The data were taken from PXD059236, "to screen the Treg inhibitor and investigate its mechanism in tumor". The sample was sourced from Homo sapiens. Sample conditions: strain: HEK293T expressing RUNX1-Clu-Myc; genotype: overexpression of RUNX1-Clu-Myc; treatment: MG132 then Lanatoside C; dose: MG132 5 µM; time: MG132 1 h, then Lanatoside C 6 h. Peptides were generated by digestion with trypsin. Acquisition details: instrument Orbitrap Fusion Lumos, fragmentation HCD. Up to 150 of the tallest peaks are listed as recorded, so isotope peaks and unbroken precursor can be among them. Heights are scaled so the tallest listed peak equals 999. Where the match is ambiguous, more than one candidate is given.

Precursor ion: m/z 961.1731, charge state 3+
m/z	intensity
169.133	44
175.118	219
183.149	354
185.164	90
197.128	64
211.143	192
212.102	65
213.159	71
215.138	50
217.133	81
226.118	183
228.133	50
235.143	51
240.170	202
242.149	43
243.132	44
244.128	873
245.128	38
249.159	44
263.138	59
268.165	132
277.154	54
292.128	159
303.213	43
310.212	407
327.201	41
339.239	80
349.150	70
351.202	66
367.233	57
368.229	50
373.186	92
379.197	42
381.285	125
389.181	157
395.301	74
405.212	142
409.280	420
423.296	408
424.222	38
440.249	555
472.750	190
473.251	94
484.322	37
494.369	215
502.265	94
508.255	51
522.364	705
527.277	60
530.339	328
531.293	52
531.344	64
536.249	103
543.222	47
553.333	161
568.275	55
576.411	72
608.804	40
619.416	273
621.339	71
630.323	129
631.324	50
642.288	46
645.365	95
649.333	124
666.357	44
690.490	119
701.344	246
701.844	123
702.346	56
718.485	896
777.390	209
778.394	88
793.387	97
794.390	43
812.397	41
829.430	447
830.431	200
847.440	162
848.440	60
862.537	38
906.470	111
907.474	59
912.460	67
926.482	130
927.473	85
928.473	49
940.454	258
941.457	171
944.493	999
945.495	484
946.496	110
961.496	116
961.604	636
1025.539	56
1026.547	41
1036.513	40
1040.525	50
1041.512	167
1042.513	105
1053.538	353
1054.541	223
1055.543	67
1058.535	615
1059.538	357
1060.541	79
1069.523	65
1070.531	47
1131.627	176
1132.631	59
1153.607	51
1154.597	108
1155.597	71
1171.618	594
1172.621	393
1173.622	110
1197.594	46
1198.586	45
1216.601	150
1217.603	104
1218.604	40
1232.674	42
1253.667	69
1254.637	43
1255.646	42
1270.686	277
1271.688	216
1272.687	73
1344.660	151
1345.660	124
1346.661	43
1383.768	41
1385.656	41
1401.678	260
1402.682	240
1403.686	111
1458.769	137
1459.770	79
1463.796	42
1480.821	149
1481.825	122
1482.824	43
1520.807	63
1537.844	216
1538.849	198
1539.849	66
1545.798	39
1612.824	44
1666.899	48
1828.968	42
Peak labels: 175.118 y1+; 303.213 y2+; 530.339 y4+; 645.365 y5+; 847.440 y6+; 424.222 y6++; 944.493 y7+; 472.750 y7++; 1058.535 y8+; 1171.618 y9+; 1270.686 y10+; 1383.768 y11+; 1480.821 y12+; 1537.844 y13+; 1828.968 y15+; 245.128 b2+; 373.186 b3+; 536.249 b4+; 649.333 b5+; 777.390 b6+; 940.454 b7+; 1053.538 b8+; 1216.601 b9+; 1344.660 b10+; 1401.678 b11+; 829.430 y6-H2O+; 926.482 y7-H2O+; 927.473 y7-NH3+; 1040.525 y8-H2O+; 1041.512 y8-NH3+; 1153.607 y9-H2O+; 1154.597 y9-NH3+; 1253.667 y10-NH3+; 1463.796 y12-NH3+; 1520.807 y13-NH3+; 906.470 y15-NH3++; 1036.513 b8-NH3+; 217.133 a2+; 508.255 a4+; 621.339 a5+; 912.460 a7+; 1025.539 a8+; 183.149 internal-PI-CO; 185.164 internal-IV-CO; 211.143 internal-PI; 212.102 internal-NP; 213.159 internal-IV; 226.118 internal-PQ; 228.133 internal-LN; 242.149 internal-LQ; 249.159 internal-YL-CO; 268.165 internal-GPI; 277.154 internal-YL; 292.128 internal-QY; 310.212 internal-PIV; 327.201 internal-VLN; 349.150 internal-YQG; 367.233 internal-GPIV; 389.181 internal-PQY; 405.212 internal-QYL; 423.296 internal-PIVL; 502.265 internal-PQYL; 543.222 internal-PW(ox)DQ; 568.275 internal-YLQY; 630.323 internal-PQYLQ; 642.288 internal-PW(ox)DQV; 793.387 internal-PQYLQY; 473.251 y7++ isotope; 531.344 y4+ isotope; 631.324 internal-PQYLQ isotope; 778.394 b6+ isotope; 794.390 internal-PQYLQY isotope; 830.431 y6-H2O+ isotope; 848.440 y6+ isotope; 928.473 y7-NH3+ isotope; 941.457 b7+ isotope; 945.495 y7+ isotope; 946.496 y7+ 2nd isotope; 1026.547 a8+ isotope; 1042.513 y8-NH3+ isotope; 1054.541 b8+ isotope; 1055.543 b8+ 2nd isotope; 1059.538 y8+ isotope; 1060.541 y8+ 2nd isotope; 1155.597 y9-NH3+ isotope; 1172.621 y9+ isotope; 1173.622 y9+ 2nd isotope; 1217.603 b9+ isotope; 1218.604 b9+ 2nd isotope; 1271.688 y10+ isotope; 1272.687 y10+ 2nd isotope; 1345.660 b10+ isotope; 1346.661 b10+ 2nd isotope; 1402.682 b11+ isotope; 1403.686 b11+ 2nd isotope; 1481.825 y12+ isotope; 1482.824 y12+ 2nd isotope; 1538.849 y13+ isotope; 1539.849 y13+ 2nd isotope
Plausible peptides:
1. FPQYLQYLYQGPIVLNPW(ox)DQVKR, very likely
Modified residues: oxidation on W18 | Elemental formula: C138H201N33O35 | Calculated mass: 2880.4963 Da | Intensity explained: 66% | Bonds covered: 20 of 22 | Species: Bos taurus | Measured neutral mass: 2880.497 Da | Order not shown by the fragments: F1-P2, Q20-V21